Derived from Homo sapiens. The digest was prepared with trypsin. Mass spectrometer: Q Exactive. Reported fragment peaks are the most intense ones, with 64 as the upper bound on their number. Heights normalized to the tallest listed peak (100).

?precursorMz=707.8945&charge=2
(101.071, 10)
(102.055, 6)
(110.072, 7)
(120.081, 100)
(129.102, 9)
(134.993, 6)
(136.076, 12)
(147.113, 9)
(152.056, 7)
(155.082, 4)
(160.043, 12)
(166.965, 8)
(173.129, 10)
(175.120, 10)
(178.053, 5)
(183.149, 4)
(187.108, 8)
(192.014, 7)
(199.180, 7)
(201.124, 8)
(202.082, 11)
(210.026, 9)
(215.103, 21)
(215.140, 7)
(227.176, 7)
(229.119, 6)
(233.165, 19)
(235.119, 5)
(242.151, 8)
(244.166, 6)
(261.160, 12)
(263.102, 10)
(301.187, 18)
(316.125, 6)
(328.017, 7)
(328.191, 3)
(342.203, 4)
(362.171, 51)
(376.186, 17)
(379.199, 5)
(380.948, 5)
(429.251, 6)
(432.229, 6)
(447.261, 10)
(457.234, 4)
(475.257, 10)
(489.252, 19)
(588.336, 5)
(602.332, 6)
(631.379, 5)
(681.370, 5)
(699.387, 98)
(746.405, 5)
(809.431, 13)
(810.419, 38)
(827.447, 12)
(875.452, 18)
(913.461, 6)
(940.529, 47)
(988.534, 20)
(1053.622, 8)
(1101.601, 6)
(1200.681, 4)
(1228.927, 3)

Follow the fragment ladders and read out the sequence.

With a charge of 2+, the precursor at m/z 707.8945 amounts to 1413.774 Da as a neutral molecule.

The y ladder begins at 19.018 (water plus a proton) and is read from the C-terminus:
y1 147.113: +128.095 = K
y2 244.166: +97.053 = P
y3 301.187: +57.021 = G
y4 432.229: +131.042 = M
y5 489.252: +57.023 = G
y6 602.332: +113.080 = L/I
y7 699.387: +97.055 = P
y8 827.447: +128.060 = Q
y9 940.529: +113.082 = L/I
y10 1053.622: +113.093 = L/I
y11 1200.681: +147.059 = F
Between the last y ion and the whole peptide (MH+): 214.10 = a gap consistent with D + V

b ions, from the N-terminus, starting at a proton (1.007):
b2 215.103: +214.096 = a gap consistent with D + V
b3 362.171: +147.068 = F
b4 475.257: +113.086 = L/I
b5 588.336: +113.079 = L/I

These steps get as far as <214.096>FLLQPLGMGPK, leaving the gaps open. Mass does not tell L from I, so L stands for either.

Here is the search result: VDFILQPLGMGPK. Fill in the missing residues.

214.096 = VD (calculated 214.095)
Whole peptide: calculated 1413.769 Da, measured 1413.774.

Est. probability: 99%
What each peak is:
Imm-Q: 101.071
Imm-F: 120.081
y1-H2O+: 129.102
y1+: 147.113
internal-GP: 155.082
a2+: 187.108
internal-IL-CO: 199.180
b2+: 215.103
internal-IL: 227.176
internal-FI-CO: 233.165
internal-LQ: 242.151
y2+: 244.166
internal-FI: 261.160
internal-DF: 263.102
y3+: 301.187
b3+: 362.171
internal-DFI: 376.186
y4+: 432.229
a4+: 447.261
b4+: 475.257
y5+: 489.252
b5+: 588.336
y6+: 602.332
y7+: 699.387
y8-NH3+: 810.419
y8+: 827.447
y9+: 940.529
y10+: 1053.622
y11+: 1200.681